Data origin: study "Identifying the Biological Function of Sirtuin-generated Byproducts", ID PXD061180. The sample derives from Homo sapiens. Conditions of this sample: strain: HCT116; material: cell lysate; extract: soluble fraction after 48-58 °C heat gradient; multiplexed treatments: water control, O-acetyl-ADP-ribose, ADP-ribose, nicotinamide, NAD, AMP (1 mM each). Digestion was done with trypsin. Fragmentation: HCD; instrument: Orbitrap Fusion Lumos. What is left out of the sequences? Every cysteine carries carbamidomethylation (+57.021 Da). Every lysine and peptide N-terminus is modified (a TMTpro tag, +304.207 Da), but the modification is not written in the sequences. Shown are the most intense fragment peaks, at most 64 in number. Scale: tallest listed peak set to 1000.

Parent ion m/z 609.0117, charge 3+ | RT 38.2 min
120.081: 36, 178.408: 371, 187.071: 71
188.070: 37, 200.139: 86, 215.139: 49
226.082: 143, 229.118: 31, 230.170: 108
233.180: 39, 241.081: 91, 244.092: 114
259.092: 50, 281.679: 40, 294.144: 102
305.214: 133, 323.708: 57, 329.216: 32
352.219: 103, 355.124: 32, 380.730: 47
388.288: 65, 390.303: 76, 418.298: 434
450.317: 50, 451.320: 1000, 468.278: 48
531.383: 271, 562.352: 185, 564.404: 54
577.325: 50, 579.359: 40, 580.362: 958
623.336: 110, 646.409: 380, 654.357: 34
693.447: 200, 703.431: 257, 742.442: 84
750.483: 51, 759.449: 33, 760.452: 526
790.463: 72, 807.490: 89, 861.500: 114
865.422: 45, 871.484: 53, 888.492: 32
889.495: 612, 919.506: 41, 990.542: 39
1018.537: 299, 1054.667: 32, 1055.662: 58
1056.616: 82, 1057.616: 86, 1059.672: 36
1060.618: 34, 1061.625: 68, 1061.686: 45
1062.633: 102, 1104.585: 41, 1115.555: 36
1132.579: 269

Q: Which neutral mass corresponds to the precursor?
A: 1824.013 Da, the result of (m/z minus 1.00728) times 3.

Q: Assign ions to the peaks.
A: y1 = 451.320, y2 = 580.362, y3 = 693.447, y4 = 807.490, b1 = 418.298, b2 = 531.383, b3 = 646.409, b4 = 703.431, b5 = 760.452, b6 = 889.495, b7 = 1018.537, b8 = 1132.579, y2-H2O = 562.352, y2-H2O++ = 281.679, y4-NH3 = 790.463, y5-NH3 = 919.506, y7-H2O = 1104.585, b5-H2O = 742.442, b6-H2O = 871.484, b8-NH3 = 1115.555, a1 = 390.303, a6 = 861.500, a7 = 990.542, GE internal = 187.071, EN-H2O internal = 226.082, LD internal = 229.118, EE-H2O internal = 241.081, EN internal = 244.092, EE internal = 259.092, intact tag = 305.214

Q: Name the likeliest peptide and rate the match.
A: ILDGGEENLEK
ID confidence: 0.99

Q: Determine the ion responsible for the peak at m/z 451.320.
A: You are looking at y1 at m/z 451.320, which corresponds to the last residue (K), charge 1+.

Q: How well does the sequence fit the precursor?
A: Since the calculated m/z is 609.0115, the error works out to +0.4 ppm.

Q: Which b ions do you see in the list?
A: b1, b2, b3, b4, b5, b6, b7 and b8.